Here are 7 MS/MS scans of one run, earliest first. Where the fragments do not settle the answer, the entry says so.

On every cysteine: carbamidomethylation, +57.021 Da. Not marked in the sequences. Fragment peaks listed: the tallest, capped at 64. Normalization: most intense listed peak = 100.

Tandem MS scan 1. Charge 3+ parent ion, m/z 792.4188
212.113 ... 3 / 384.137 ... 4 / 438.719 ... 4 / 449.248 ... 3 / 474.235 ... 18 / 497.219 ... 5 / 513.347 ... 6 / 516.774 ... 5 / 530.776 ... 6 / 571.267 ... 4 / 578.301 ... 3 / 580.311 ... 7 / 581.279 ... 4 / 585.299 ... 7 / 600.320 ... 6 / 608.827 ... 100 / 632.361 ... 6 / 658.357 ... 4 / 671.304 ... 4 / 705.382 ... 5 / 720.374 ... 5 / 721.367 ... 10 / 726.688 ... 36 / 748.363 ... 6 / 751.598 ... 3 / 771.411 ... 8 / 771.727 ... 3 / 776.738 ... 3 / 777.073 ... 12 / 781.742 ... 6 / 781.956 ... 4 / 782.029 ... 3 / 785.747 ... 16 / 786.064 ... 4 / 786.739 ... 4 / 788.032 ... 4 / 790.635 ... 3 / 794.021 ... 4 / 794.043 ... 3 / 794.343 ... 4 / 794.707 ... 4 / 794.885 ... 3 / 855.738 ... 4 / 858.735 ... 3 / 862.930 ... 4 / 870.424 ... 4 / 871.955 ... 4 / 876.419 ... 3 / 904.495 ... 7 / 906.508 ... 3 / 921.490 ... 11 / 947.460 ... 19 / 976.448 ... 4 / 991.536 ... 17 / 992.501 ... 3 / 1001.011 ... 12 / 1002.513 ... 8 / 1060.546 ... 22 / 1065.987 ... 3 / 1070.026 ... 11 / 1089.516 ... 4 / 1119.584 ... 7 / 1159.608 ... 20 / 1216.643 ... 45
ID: DKGGINYQALVPQTSLDLDTVK (strong, 90%)
Assigned peaks:
212.113 ... 3 (n/a) / 384.137 ... 4 (n/a) / 438.719 ... 4 (b8(2+)) / 449.248 ... 3 (n/a) / 474.235 ... 18 (b9(2+)) / 497.219 ... 5 (n/a) / 513.347 ... 6 (n/a) / 516.774 ... 5 (n/a) / 530.776 ... 6 (b10(2+)) / 571.267 ... 4 (n/a) / 578.301 ... 3 (n/a) / 580.311 ... 7 (b11(2+)) / 581.279 ... 4 (n/a) / 585.299 ... 7 (b6) / 600.320 ... 6 (y11-NH3(2+)) / 608.827 ... 100 (y11(2+)) / 632.361 ... 6 (n/a) / 658.357 ... 4 (y12(2+)) / 671.304 ... 4 (n/a) / 705.382 ... 5 (n/a) / 720.374 ... 5 (a7) / 721.367 ... 10 (n/a) / 726.688 ... 36 (n/a) / 748.363 ... 6 (b7) / 751.598 ... 3 (n/a) / 771.411 ... 8 (n/a) / 771.727 ... 3 (n/a) / 776.738 ... 3 (n/a) / 777.073 ... 12 (n/a) / 781.742 ... 6 (n/a) / 781.956 ... 4 (n/a) / 782.029 ... 3 (n/a) / 785.747 ... 16 (n/a) / 786.064 ... 4 (n/a) / 786.739 ... 4 (prec-NH3(3+)) / 788.032 ... 4 (n/a) / 790.635 ... 3 (n/a) / 794.021 ... 4 (n/a) / 794.043 ... 3 (n/a) / 794.343 ... 4 (n/a) / 794.707 ... 4 (n/a) / 794.885 ... 3 (n/a) / 855.738 ... 4 (n/a) / 858.735 ... 3 (n/a) / 862.930 ... 4 (n/a) / 870.424 ... 4 (n/a) / 871.955 ... 4 (n/a) / 876.419 ... 3 (b8) / 904.495 ... 7 (n/a) / 906.508 ... 3 (n/a) / 921.490 ... 11 (n/a) / 947.460 ... 19 (b9) / 976.448 ... 4 (n/a) / 991.536 ... 17 (y9) / 992.501 ... 3 (n/a) / 1001.011 ... 12 (n/a) / 1002.513 ... 8 (n/a) / 1060.546 ... 22 (b10) / 1065.987 ... 3 (n/a) / 1070.026 ... 11 (n/a) / 1089.516 ... 4 (n/a) / 1119.584 ... 7 (y10) / 1159.608 ... 20 (b11) / 1216.643 ... 45 (y11)

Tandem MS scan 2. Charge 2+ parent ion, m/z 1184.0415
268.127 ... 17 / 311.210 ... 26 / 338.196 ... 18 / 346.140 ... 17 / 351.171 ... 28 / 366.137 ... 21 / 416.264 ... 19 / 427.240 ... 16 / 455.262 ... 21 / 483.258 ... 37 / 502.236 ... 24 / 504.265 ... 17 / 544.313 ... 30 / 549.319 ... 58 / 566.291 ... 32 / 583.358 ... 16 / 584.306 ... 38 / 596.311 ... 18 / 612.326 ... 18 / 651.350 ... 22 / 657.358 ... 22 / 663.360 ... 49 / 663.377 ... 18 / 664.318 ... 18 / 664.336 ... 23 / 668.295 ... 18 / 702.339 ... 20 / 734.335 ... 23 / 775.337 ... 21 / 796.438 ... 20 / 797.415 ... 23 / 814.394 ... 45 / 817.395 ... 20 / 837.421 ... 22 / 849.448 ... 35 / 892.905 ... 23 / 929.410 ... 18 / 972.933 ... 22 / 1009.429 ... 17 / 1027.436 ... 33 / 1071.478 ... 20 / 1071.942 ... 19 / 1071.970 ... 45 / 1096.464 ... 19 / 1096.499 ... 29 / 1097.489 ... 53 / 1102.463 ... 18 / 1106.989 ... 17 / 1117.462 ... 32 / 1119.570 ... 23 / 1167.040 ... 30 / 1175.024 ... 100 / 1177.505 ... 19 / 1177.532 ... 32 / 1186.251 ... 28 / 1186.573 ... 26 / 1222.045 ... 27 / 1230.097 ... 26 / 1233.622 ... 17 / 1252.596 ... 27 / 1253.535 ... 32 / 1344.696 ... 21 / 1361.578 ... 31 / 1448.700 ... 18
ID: GPASLGTTEDDAGVCSWNNLFR (very strong, 98%)
Assigned peaks:
268.127 ... 17 (n/a) / 311.210 ... 26 (n/a) / 338.196 ... 18 (n/a) / 346.140 ... 17 (n/a) / 351.171 ... 28 (n/a) / 366.137 ... 21 (n/a) / 416.264 ... 19 (n/a) / 427.240 ... 16 (n/a) / 455.262 ... 21 (a6) / 483.258 ... 37 (b6) / 502.236 ... 24 (n/a) / 504.265 ... 17 (n/a) / 544.313 ... 30 (n/a) / 549.319 ... 58 (y4) / 566.291 ... 32 (b7-H2O) / 583.358 ... 16 (n/a) / 584.306 ... 38 (b7) / 596.311 ... 18 (n/a) / 612.326 ... 18 (n/a) / 651.350 ... 22 (n/a) / 657.358 ... 22 (n/a) / 663.360 ... 49 (y5) / 663.377 ... 18 (n/a) / 664.318 ... 18 (n/a) / 664.336 ... 23 (n/a) / 668.295 ... 18 (n/a) / 702.339 ... 20 (n/a) / 734.335 ... 23 (n/a) / 775.337 ... 21 (n/a) / 796.438 ... 20 (n/a) / 797.415 ... 23 (n/a) / 814.394 ... 45 (b9) / 817.395 ... 20 (n/a) / 837.421 ... 22 (n/a) / 849.448 ... 35 (y6) / 892.905 ... 23 (n/a) / 929.410 ... 18 (b10) / 972.933 ... 22 (n/a) / 1009.429 ... 17 (n/a) / 1027.436 ... 33 (n/a) / 1071.478 ... 20 (y19(2+)) / 1071.942 ... 19 (n/a) / 1071.970 ... 45 (n/a) / 1096.464 ... 19 (n/a) / 1096.499 ... 29 (y8) / 1097.489 ... 53 (b12-H2O) / 1102.463 ... 18 (n/a) / 1106.989 ... 17 (y20(2+)) / 1117.462 ... 32 (n/a) / 1119.570 ... 23 (n/a) / 1167.040 ... 30 (n/a) / 1175.024 ... 100 (prec-H2O(2+)) / 1177.505 ... 19 (n/a) / 1177.532 ... 32 (n/a) / 1186.251 ... 28 (n/a) / 1186.573 ... 26 (n/a) / 1222.045 ... 27 (n/a) / 1230.097 ... 26 (n/a) / 1233.622 ... 17 (n/a) / 1252.596 ... 27 (y10) / 1253.535 ... 32 (n/a) / 1344.696 ... 21 (n/a) / 1361.578 ... 31 (n/a) / 1448.700 ... 18 (n/a)

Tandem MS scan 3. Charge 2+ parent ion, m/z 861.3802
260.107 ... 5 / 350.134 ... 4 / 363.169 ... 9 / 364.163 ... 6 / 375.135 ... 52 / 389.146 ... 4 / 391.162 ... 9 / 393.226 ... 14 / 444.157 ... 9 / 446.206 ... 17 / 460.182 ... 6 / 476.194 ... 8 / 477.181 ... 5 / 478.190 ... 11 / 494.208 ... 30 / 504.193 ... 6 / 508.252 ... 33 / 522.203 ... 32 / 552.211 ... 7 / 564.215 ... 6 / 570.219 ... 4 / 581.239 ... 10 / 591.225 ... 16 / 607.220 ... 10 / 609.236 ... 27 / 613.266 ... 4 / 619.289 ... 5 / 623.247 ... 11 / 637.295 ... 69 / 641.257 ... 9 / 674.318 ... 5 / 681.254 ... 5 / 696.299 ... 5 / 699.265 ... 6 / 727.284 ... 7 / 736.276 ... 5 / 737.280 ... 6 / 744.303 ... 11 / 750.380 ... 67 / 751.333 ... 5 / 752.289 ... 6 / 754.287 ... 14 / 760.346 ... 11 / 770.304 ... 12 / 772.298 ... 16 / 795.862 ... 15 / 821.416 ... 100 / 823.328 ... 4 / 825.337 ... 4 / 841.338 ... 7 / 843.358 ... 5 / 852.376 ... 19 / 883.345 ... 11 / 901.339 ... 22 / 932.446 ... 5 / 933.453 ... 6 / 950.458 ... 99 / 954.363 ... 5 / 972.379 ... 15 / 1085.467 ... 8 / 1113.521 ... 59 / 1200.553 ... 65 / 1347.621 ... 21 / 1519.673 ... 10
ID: MQDSFYGLIGCTSSR (moderate, 80%); or MQDFSYGLIGCTSSR (very weak, 10%)
Assigned peaks for the first candidate:
260.107 ... 5 (b2) / 350.134 ... 4 (internal-DSF) / 363.169 ... 9 (n/a) / 364.163 ... 6 (n/a) / 375.135 ... 52 (b3) / 389.146 ... 4 (n/a) / 391.162 ... 9 (n/a) / 393.226 ... 14 (n/a) / 444.157 ... 9 (b4-H2O) / 446.206 ... 17 (n/a) / 460.182 ... 6 (n/a) / 476.194 ... 8 (n/a) / 477.181 ... 5 (n/a) / 478.190 ... 11 (internal-QDSF) / 494.208 ... 30 (n/a) / 504.193 ... 6 (n/a) / 508.252 ... 33 (n/a) / 522.203 ... 32 (n/a) / 552.211 ... 7 (n/a) / 564.215 ... 6 (n/a) / 570.219 ... 4 (n/a) / 581.239 ... 10 (a5) / 591.225 ... 16 (b5-H2O) / 607.220 ... 10 (n/a) / 609.236 ... 27 (b5) / 613.266 ... 4 (n/a) / 619.289 ... 5 (n/a) / 623.247 ... 11 (n/a) / 637.295 ... 69 (n/a) / 641.257 ... 9 (n/a) / 674.318 ... 5 (y12(2+)) / 681.254 ... 5 (n/a) / 696.299 ... 5 (n/a) / 699.265 ... 6 (n/a) / 727.284 ... 7 (n/a) / 736.276 ... 5 (n/a) / 737.280 ... 6 (n/a) / 744.303 ... 11 (a6) / 750.380 ... 67 (n/a) / 751.333 ... 5 (n/a) / 752.289 ... 6 (n/a) / 754.287 ... 14 (b6-H2O) / 760.346 ... 11 (n/a) / 770.304 ... 12 (n/a) / 772.298 ... 16 (b6) / 795.862 ... 15 (y14(2+)) / 821.416 ... 100 (n/a) / 823.328 ... 4 (n/a) / 825.337 ... 4 (n/a) / 841.338 ... 7 (n/a) / 843.358 ... 5 (n/a) / 852.376 ... 19 (prec-H2O(2+)) / 883.345 ... 11 (n/a) / 901.339 ... 22 (n/a) / 932.446 ... 5 (y9-H2O) / 933.453 ... 6 (y9-NH3) / 950.458 ... 99 (y9) / 954.363 ... 5 (n/a) / 972.379 ... 15 (n/a) / 1085.467 ... 8 (n/a) / 1113.521 ... 59 (y10) / 1200.553 ... 65 (n/a) / 1347.621 ... 21 (y12) / 1519.673 ... 10 (n/a)

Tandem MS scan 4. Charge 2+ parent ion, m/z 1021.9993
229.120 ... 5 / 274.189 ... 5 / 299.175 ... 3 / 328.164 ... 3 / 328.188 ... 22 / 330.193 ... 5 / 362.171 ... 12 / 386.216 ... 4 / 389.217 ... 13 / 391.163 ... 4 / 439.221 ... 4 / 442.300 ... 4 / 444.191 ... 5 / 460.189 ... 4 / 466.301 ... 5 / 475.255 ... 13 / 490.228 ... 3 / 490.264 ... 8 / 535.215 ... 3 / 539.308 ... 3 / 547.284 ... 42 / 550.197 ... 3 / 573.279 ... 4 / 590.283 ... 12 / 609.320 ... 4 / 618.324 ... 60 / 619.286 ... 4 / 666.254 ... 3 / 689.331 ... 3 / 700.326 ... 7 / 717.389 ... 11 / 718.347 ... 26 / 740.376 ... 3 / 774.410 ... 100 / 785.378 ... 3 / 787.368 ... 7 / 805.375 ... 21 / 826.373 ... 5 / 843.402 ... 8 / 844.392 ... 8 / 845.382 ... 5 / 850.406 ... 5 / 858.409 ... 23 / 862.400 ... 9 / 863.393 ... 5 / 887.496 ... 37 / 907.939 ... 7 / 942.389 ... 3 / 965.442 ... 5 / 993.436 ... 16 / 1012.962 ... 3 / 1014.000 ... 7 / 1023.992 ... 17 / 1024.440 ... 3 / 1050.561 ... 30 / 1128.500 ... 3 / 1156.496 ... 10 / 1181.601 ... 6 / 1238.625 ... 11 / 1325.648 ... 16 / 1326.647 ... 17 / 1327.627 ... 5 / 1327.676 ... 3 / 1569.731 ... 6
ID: DLVFDQSGMYLGVAGTDVR (very strong, 99%)
Assigned peaks:
229.120 ... 5 (b2) / 274.189 ... 5 (y2) / 299.175 ... 3 (n/a) / 328.164 ... 3 (n/a) / 328.188 ... 22 (b3) / 330.193 ... 5 (n/a) / 362.171 ... 12 (internal-VFD) / 386.216 ... 4 (n/a) / 389.217 ... 13 (y3) / 391.163 ... 4 (internal-FDQ) / 439.221 ... 4 (n/a) / 442.300 ... 4 (n/a) / 444.191 ... 5 (n/a) / 460.189 ... 4 (n/a) / 466.301 ... 5 (n/a) / 475.255 ... 13 (b4) / 490.228 ... 3 (internal-VFDQ) / 490.264 ... 8 (y4) / 535.215 ... 3 (n/a) / 539.308 ... 3 (n/a) / 547.284 ... 42 (y5) / 550.197 ... 3 (n/a) / 573.279 ... 4 (n/a) / 590.283 ... 12 (b5) / 609.320 ... 4 (n/a) / 618.324 ... 60 (y6) / 619.286 ... 4 (n/a) / 666.254 ... 3 (n/a) / 689.331 ... 3 (n/a) / 700.326 ... 7 (b6-H2O) / 717.389 ... 11 (y7) / 718.347 ... 26 (b6) / 740.376 ... 3 (n/a) / 774.410 ... 100 (y8) / 785.378 ... 3 (n/a) / 787.368 ... 7 (b7-H2O) / 805.375 ... 21 (b7) / 826.373 ... 5 (n/a) / 843.402 ... 8 (n/a) / 844.392 ... 8 (b8-H2O) / 845.382 ... 5 (b8-NH3) / 850.406 ... 5 (n/a) / 858.409 ... 23 (y16(2+)) / 862.400 ... 9 (b8) / 863.393 ... 5 (n/a) / 887.496 ... 37 (y9) / 907.939 ... 7 (y17(2+)) / 942.389 ... 3 (n/a) / 965.442 ... 5 (a9) / 993.436 ... 16 (b9) / 1012.962 ... 3 (n/a) / 1014.000 ... 7 (n/a) / 1023.992 ... 17 (n/a) / 1024.440 ... 3 (n/a) / 1050.561 ... 30 (y10) / 1128.500 ... 3 (a10) / 1156.496 ... 10 (b10) / 1181.601 ... 6 (y11) / 1238.625 ... 11 (y12) / 1325.648 ... 16 (y13) / 1326.647 ... 17 (y13 M+1) / 1327.627 ... 5 (n/a) / 1327.676 ... 3 (n/a) / 1569.731 ... 6 (n/a)

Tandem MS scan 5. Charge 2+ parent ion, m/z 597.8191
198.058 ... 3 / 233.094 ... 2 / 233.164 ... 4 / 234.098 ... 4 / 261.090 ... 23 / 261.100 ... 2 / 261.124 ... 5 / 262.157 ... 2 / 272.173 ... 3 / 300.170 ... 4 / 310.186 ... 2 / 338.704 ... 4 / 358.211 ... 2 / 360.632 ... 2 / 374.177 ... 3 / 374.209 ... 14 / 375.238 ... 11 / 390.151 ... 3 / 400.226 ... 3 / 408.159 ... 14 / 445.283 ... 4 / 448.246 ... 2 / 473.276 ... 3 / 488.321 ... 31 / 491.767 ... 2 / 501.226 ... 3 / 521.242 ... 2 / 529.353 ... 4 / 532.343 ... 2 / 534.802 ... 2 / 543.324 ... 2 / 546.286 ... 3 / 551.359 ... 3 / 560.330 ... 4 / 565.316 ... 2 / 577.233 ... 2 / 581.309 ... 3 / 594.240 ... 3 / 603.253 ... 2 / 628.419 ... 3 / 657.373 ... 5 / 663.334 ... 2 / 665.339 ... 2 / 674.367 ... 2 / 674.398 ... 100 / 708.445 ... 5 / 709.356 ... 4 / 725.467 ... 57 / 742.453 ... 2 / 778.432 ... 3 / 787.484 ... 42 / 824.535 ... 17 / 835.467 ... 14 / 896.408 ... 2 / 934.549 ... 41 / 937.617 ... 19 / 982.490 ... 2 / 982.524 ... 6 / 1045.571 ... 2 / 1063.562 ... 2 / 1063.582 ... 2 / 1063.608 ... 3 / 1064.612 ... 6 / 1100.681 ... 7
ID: MEFIWLLSR (strong, 90%); or MEFIWILSR (very weak, 10%)
Assigned peaks for the first candidate:
198.058 ... 3 (n/a) / 233.094 ... 2 (a2) / 233.164 ... 4 (n/a) / 234.098 ... 4 (n/a) / 261.090 ... 23 (b2) / 261.100 ... 2 (n/a) / 261.124 ... 5 (n/a) / 262.157 ... 2 (n/a) / 272.173 ... 3 (n/a) / 300.170 ... 4 (internal-IW) / 310.186 ... 2 (n/a) / 338.704 ... 4 (n/a) / 358.211 ... 2 (y3-NH3) / 360.632 ... 2 (n/a) / 374.177 ... 3 (n/a) / 374.209 ... 14 (n/a) / 375.238 ... 11 (y3) / 390.151 ... 3 (b3-H2O) / 400.226 ... 3 (n/a) / 408.159 ... 14 (b3) / 445.283 ... 4 (n/a) / 448.246 ... 2 (n/a) / 473.276 ... 3 (n/a) / 488.321 ... 31 (y4) / 491.767 ... 2 (n/a) / 501.226 ... 3 (n/a) / 521.242 ... 2 (b4) / 529.353 ... 4 (n/a) / 532.343 ... 2 (n/a) / 534.802 ... 2 (n/a) / 543.324 ... 2 (n/a) / 546.286 ... 3 (n/a) / 551.359 ... 3 (n/a) / 560.330 ... 4 (n/a) / 565.316 ... 2 (n/a) / 577.233 ... 2 (n/a) / 581.309 ... 3 (n/a) / 594.240 ... 3 (n/a) / 603.253 ... 2 (n/a) / 628.419 ... 3 (n/a) / 657.373 ... 5 (y5-NH3) / 663.334 ... 2 (n/a) / 665.339 ... 2 (n/a) / 674.367 ... 2 (n/a) / 674.398 ... 100 (y5) / 708.445 ... 5 (n/a) / 709.356 ... 4 (n/a) / 725.467 ... 57 (n/a) / 742.453 ... 2 (n/a) / 778.432 ... 3 (n/a) / 787.484 ... 42 (y6) / 824.535 ... 17 (n/a) / 835.467 ... 14 (n/a) / 896.408 ... 2 (n/a) / 934.549 ... 41 (y7) / 937.617 ... 19 (n/a) / 982.490 ... 2 (n/a) / 982.524 ... 6 (n/a) / 1045.571 ... 2 (n/a) / 1063.562 ... 2 (n/a) / 1063.582 ... 2 (n/a) / 1063.608 ... 3 (n/a) / 1064.612 ... 6 (n/a) / 1100.681 ... 7 (n/a)

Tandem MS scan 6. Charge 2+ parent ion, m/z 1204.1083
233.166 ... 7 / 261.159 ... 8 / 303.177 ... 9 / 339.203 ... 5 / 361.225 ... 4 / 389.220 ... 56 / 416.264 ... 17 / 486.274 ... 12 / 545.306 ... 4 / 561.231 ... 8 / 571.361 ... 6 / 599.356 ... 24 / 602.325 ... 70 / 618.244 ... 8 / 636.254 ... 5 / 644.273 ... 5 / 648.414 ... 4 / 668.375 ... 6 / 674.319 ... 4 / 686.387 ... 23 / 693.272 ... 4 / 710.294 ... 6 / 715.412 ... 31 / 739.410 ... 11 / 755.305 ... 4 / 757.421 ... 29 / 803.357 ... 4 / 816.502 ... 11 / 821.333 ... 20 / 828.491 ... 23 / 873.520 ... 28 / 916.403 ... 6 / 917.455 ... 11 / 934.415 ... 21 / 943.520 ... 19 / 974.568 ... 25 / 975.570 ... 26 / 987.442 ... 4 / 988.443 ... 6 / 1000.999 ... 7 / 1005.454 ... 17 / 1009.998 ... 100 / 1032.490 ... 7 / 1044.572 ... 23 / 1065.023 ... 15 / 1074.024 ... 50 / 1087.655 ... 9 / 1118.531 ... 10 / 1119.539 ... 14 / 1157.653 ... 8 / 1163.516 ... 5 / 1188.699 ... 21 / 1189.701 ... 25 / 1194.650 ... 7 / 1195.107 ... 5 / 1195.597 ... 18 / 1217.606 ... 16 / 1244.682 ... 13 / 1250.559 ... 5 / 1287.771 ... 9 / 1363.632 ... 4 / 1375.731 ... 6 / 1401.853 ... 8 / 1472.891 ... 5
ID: FIQPLSACDMSLTDLLGELQR (very strong, 99%)
Assigned peaks:
233.166 ... 7 (a2) / 261.159 ... 8 (b2) / 303.177 ... 9 (y2) / 339.203 ... 5 (internal-IQP) / 361.225 ... 4 (a3) / 389.220 ... 56 (b3) / 416.264 ... 17 (y3) / 486.274 ... 12 (b4) / 545.306 ... 4 (y4) / 561.231 ... 8 (n/a) / 571.361 ... 6 (a5) / 599.356 ... 24 (b5) / 602.325 ... 70 (y5) / 618.244 ... 8 (n/a) / 636.254 ... 5 (n/a) / 644.273 ... 5 (internal-PLSACD) / 648.414 ... 4 (n/a) / 668.375 ... 6 (b6-H2O) / 674.319 ... 4 (n/a) / 686.387 ... 23 (b6) / 693.272 ... 4 (n/a) / 710.294 ... 6 (n/a) / 715.412 ... 31 (y6) / 739.410 ... 11 (b7-H2O) / 755.305 ... 4 (n/a) / 757.421 ... 29 (b7) / 803.357 ... 4 (n/a) / 816.502 ... 11 (n/a) / 821.333 ... 20 (n/a) / 828.491 ... 23 (y7) / 873.520 ... 28 (n/a) / 916.403 ... 6 (n/a) / 917.455 ... 11 (b8) / 934.415 ... 21 (n/a) / 943.520 ... 19 (y8) / 974.568 ... 25 (n/a) / 975.570 ... 26 (n/a) / 987.442 ... 4 (n/a) / 988.443 ... 6 (n/a) / 1000.999 ... 7 (y18-H2O(2+)) / 1005.454 ... 17 (n/a) / 1009.998 ... 100 (y18(2+)) / 1032.490 ... 7 (b9) / 1044.572 ... 23 (y9) / 1065.023 ... 15 (y19-H2O(2+)) / 1074.024 ... 50 (y19(2+)) / 1087.655 ... 9 (n/a) / 1118.531 ... 10 (n/a) / 1119.539 ... 14 (n/a) / 1157.653 ... 8 (y10) / 1163.516 ... 5 (b10) / 1188.699 ... 21 (n/a) / 1189.701 ... 25 (n/a) / 1194.650 ... 7 (n/a) / 1195.107 ... 5 (prec-H2O(2+)) / 1195.597 ... 18 (prec-NH3(2+)) / 1217.606 ... 16 (n/a) / 1244.682 ... 13 (y11) / 1250.559 ... 5 (b11) / 1287.771 ... 9 (n/a) / 1363.632 ... 4 (b12) / 1375.731 ... 6 (y12) / 1401.853 ... 8 (n/a) / 1472.891 ... 5 (n/a)

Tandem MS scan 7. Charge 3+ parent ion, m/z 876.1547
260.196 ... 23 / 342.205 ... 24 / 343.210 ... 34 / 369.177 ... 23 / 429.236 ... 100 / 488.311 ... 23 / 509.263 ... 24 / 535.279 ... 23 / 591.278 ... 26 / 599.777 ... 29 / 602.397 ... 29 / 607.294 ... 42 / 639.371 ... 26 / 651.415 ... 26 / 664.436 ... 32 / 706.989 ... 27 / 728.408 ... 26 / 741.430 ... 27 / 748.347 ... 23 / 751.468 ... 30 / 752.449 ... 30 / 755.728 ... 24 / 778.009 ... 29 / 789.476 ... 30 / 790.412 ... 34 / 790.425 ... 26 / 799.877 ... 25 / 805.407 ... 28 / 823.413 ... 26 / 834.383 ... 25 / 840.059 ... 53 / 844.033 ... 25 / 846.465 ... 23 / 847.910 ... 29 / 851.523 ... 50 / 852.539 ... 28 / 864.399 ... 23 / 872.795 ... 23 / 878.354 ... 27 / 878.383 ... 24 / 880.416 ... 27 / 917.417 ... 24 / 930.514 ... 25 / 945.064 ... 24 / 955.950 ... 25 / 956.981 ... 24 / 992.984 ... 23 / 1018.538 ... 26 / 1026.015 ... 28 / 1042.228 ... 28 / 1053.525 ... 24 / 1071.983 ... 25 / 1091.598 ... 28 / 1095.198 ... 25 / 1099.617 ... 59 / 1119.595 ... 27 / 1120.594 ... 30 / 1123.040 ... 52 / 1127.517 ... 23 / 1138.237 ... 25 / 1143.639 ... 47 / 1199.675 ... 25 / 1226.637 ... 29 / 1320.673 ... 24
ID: DLLSPLLVIQTLSNNESTSLDLLK (strong, 90%)
Assigned peaks:
260.196 ... 23 (y2) / 342.205 ... 24 (b3) / 343.210 ... 34 (n/a) / 369.177 ... 23 (n/a) / 429.236 ... 100 (b4) / 488.311 ... 23 (y4) / 509.263 ... 24 (n/a) / 535.279 ... 23 (n/a) / 591.278 ... 26 (n/a) / 599.777 ... 29 (n/a) / 602.397 ... 29 (n/a) / 607.294 ... 42 (n/a) / 639.371 ... 26 (b6) / 651.415 ... 26 (n/a) / 664.436 ... 32 (internal-PLLVIQ) / 706.989 ... 27 (n/a) / 728.408 ... 26 (n/a) / 741.430 ... 27 (n/a) / 748.347 ... 23 (n/a) / 751.468 ... 30 (n/a) / 752.449 ... 30 (b7) / 755.728 ... 24 (n/a) / 778.009 ... 29 (n/a) / 789.476 ... 30 (y7) / 790.412 ... 34 (n/a) / 790.425 ... 26 (n/a) / 799.877 ... 25 (n/a) / 805.407 ... 28 (n/a) / 823.413 ... 26 (y15-NH3(2+)) / 834.383 ... 25 (n/a) / 840.059 ... 53 (n/a) / 844.033 ... 25 (n/a) / 846.465 ... 23 (n/a) / 847.910 ... 29 (n/a) / 851.523 ... 50 (b8) / 852.539 ... 28 (n/a) / 864.399 ... 23 (n/a) / 872.795 ... 23 (n/a) / 878.354 ... 27 (n/a) / 878.383 ... 24 (n/a) / 880.416 ... 27 (n/a) / 917.417 ... 24 (n/a) / 930.514 ... 25 (n/a) / 945.064 ... 24 (n/a) / 955.950 ... 25 (n/a) / 956.981 ... 24 (n/a) / 992.984 ... 23 (n/a) / 1018.538 ... 26 (n/a) / 1026.015 ... 28 (n/a) / 1042.228 ... 28 (n/a) / 1053.525 ... 24 (n/a) / 1071.983 ... 25 (n/a) / 1091.598 ... 28 (n/a) / 1095.198 ... 25 (n/a) / 1099.617 ... 59 (y20(2+)) / 1119.595 ... 27 (y10) / 1120.594 ... 30 (y10 M+1) / 1123.040 ... 52 (n/a) / 1127.517 ... 23 (n/a) / 1138.237 ... 25 (n/a) / 1143.639 ... 47 (n/a) / 1199.675 ... 25 (y22(2+)) / 1226.637 ... 29 (n/a) / 1320.673 ... 24 (y12)

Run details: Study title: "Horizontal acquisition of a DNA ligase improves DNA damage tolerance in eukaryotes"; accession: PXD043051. The sample was obtained from Adineta vaga. Sample details: material: whole animal soluble protein extract. The sample was digested using trypsin. The instrument was timsTOF Pro.